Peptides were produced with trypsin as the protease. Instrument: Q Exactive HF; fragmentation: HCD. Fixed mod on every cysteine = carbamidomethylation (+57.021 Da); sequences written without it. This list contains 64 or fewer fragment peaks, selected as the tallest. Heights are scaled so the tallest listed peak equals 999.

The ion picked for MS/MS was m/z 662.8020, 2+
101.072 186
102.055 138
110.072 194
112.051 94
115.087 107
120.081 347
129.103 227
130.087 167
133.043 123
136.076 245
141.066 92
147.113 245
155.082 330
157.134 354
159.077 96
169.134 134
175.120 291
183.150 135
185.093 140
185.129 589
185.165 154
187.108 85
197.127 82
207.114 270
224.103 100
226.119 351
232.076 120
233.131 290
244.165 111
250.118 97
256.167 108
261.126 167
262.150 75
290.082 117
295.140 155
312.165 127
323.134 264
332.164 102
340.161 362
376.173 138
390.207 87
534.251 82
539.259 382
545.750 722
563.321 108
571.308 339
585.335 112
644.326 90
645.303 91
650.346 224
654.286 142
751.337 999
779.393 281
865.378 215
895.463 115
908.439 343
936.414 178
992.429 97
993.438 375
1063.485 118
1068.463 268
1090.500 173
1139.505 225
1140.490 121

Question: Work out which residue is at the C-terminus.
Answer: That is arginine (R).

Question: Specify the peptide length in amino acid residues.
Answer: Its length is 12 residues.

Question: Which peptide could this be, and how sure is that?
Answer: {"FSPGANPDYSNR": "99%"}

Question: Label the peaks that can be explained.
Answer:
ion	m/z
immonium F	120.08
immonium Y	136.08
y1	175.12
a2	207.11
internal PGA	226.12
b3	332.16
internal PGAN	340.16
y6++	376.17
y4	539.26
y10++	545.75
y5	654.29
y6	751.34
y7	865.38
y8	936.41
y9	993.44
y10	1090.50